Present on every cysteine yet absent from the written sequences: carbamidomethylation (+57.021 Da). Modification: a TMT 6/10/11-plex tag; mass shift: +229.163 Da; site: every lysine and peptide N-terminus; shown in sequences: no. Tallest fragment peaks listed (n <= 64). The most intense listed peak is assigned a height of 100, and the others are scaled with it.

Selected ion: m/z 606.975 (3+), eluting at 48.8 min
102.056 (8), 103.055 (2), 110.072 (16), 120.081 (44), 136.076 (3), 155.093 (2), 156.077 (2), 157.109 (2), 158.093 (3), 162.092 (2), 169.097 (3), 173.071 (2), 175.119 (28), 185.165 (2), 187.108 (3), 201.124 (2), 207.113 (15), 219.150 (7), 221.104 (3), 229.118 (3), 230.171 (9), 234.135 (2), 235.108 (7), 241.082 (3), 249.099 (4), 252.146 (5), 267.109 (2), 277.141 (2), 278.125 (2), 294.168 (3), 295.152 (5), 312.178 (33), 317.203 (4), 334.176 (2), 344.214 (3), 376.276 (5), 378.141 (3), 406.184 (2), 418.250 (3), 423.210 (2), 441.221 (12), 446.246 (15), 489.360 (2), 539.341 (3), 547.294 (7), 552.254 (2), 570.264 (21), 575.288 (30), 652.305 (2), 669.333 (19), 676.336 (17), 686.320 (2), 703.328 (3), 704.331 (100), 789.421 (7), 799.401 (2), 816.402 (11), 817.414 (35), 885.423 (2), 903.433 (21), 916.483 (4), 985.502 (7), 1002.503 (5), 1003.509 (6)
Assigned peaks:
175.119 y1 +R
312.178 y2 +H
441.221 y3 +E
570.264 y4 +E
669.333 y5 +V
816.402 y6 +F
903.433 y7 +S
1002.503 y8 +V
317.203 b1 +S
446.246 b2 +E
575.288 b3 +E
704.331 b4 +E
817.414 b5 +I
916.483 b6 +V
1003.509 b7 +S
157.109 y1-H2O
158.093 y1-NH3
294.168 y2-H2O
295.152 y2-NH3
423.210 y3-H2O
552.254 y4-H2O
652.305 y5-NH3
885.423 y7-H2O
686.320 b4-H2O
799.401 b5-H2O
985.502 b7-H2O
418.250 a2
547.294 a3
676.336 a4
789.421 a5
169.097 internal-VS-H2O
187.108 internal-VS
201.124 internal-VE-CO
207.113 internal-SF-CO
229.118 internal-VE
235.108 internal-SF
249.099 internal-EH-H2O
267.109 internal-EH
334.176 internal-VSF
102.056 Imm-E
110.072 Imm-H
120.081 Imm-F
230.171 whole tag
Candidate: SEEEIVSFVEEHR - 99%
Modified residues: only the fixed ones
Molecular formula: C76[13C]4H124N19[15N]O28
Bonds covered: 12 of 12
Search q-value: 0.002
Measured neutral mass: 1817.903 Da

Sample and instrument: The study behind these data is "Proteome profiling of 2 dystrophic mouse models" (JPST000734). Source species: Mus musculus. Conditions of this sample: strain: C57BL/6 background; material: tibialis anterior muscle; health: mixed: healthy and Duchenne muscular dystrophy models; multiplexed genotypes: wild type, mdx, mdx52 (3 mice each); fraction: IEF fraction 33. Enzyme used for proteolysis: trypsin. The measurements used Q Exactive as the mass spectrometer and HCD for fragmentation.